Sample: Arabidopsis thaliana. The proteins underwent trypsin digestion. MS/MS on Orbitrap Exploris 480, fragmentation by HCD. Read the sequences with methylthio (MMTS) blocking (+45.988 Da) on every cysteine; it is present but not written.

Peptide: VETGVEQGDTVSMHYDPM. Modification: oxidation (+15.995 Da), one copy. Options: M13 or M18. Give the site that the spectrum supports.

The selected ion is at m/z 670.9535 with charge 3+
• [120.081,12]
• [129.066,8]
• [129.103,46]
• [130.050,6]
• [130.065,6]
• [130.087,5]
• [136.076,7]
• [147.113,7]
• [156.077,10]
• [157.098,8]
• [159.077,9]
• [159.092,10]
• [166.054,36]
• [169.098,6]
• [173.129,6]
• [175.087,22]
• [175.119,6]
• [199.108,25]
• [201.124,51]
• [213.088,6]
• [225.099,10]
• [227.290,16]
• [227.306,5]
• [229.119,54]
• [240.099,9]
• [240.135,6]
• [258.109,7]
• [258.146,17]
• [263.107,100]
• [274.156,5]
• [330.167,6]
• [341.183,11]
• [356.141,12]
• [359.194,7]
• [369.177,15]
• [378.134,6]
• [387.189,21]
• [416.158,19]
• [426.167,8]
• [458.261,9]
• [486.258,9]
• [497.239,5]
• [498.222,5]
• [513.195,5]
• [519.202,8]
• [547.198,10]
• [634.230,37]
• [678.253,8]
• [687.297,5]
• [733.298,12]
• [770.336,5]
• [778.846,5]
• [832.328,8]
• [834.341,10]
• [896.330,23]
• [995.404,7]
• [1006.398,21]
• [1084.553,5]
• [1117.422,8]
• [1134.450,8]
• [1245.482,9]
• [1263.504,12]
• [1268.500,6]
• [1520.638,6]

The peptide is VETGVEQGDTVSMHYDPM[Oxidation]; the site is M18. Modification at M18 explains y1 at 166.054, y2 at 263.107 and y5 at 678.253; modification at M13 does not.

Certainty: 99%
Labelled peaks: 166.054 [y1], 263.107 [y2], 378.134 [y3], 678.253 [y5], 896.330 [y7], 995.404 [y8], 1268.500 [y11], 229.119 [b2], 330.167 [b3], 387.189 [b4], 486.258 [b5], 199.108 [y2-CH4SO], 832.328 [y7-CH4SO], 369.177 [b4-H2O], 201.124 [a2], 359.194 [a4], 458.261 [a5], 129.103 [int. GV-CO], 157.098 [int. GV], 159.077 [int. TG], 213.088 [int. DP], 240.099 [int. EQ-H2O], 240.135 [int. TGV-H2O], 258.109 [int. EQ], 258.146 [int. TGV], 356.141 [int. SMH], 416.158 [int. HYD], 519.202 [int. SMHY], 547.198 [int. MHYD], 136.076 [imm Y]